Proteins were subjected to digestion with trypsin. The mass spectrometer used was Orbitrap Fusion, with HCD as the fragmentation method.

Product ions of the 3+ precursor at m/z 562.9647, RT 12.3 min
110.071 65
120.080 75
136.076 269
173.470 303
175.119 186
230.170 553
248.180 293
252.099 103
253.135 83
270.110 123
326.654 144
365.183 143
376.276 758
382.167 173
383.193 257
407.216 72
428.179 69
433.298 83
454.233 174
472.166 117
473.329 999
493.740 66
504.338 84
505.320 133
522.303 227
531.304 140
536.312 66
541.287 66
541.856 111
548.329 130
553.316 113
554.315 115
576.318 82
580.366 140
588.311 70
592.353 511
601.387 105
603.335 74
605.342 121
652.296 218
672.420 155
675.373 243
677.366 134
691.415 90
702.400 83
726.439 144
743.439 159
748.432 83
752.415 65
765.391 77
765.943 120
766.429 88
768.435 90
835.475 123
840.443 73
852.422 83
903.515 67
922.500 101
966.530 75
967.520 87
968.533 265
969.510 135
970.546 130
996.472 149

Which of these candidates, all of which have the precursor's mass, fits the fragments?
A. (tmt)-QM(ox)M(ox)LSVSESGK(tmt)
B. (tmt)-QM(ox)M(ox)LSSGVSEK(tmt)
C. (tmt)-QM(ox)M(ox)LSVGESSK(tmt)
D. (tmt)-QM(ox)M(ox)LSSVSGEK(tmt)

Option B.

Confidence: near certain, 99%
Fragment matches: 376.276 = y1 | 505.320 = y2 | 592.353 = y3 | 691.415 = y4 | 748.432 = y5 | 835.475 = y6 | 922.500 = y7 | 652.296 = b3 | 765.391 = b4 | 852.422 = b5 | 996.472 = b7 | 230.170 = whole tag